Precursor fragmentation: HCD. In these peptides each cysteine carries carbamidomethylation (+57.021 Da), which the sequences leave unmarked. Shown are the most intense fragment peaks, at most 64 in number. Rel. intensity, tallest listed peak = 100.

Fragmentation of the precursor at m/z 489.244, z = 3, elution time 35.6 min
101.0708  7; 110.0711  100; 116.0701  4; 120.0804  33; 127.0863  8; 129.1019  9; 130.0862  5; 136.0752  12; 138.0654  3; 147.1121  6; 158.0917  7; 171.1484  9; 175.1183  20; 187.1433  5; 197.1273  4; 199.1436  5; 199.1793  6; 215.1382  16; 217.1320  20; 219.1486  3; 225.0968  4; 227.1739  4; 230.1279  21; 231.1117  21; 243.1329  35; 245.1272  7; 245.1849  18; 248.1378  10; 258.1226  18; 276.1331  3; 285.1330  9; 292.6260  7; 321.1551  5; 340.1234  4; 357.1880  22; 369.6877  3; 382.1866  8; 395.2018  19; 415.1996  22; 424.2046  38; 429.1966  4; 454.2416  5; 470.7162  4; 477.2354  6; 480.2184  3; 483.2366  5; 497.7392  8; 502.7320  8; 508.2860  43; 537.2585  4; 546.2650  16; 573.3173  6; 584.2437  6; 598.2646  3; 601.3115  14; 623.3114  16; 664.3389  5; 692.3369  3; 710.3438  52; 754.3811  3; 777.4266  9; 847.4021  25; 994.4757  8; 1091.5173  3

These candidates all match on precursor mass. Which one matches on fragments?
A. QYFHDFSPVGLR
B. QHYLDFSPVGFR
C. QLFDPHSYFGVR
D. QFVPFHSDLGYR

QFVPFHSDLGYR (D).

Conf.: 0.99
Peaks accounted for: 110.0711 -> imm H, 710.3438 -> y_6, 508.2860 -> y_4, 424.2046 -> y_7++, 120.0804 -> imm F, 847.4021 -> y_7, 415.1996 -> y_7-H2O++, 357.1880 -> b_3-H2O, 175.1183 -> y_1, 217.1320 -> int. PF-CO, 395.2018 -> y_3, 258.1226 -> b_2-H2O, 623.3114 -> y_5, 546.2650 -> y_9++, 601.3115 -> b_5-H2O, 136.0752 -> imm Y, 248.1378 -> a_2, 285.1330 -> int. FH, 382.1866 -> int. PFH, 497.7392 -> y_8++, 994.4757 -> y_8, 101.0708 -> a_1, 245.1272 -> int. PF, 158.0917 -> y_1-NH3, 584.2437 -> int. PFHSD, 483.2366 -> parent-H2O+++, 321.1551 -> y_2-NH3, 454.2416 -> b_4-H2O, 340.1234 -> int. HSD, 470.7162 -> b_8-H2O++, 537.2585 -> y_9-H2O++, 197.1273 -> int. VP, 225.0968 -> int. HS, 369.6877 -> b_6-H2O++, 1091.5173 -> y_9, 692.3369 -> y_6-H2O, 276.1331 -> b_2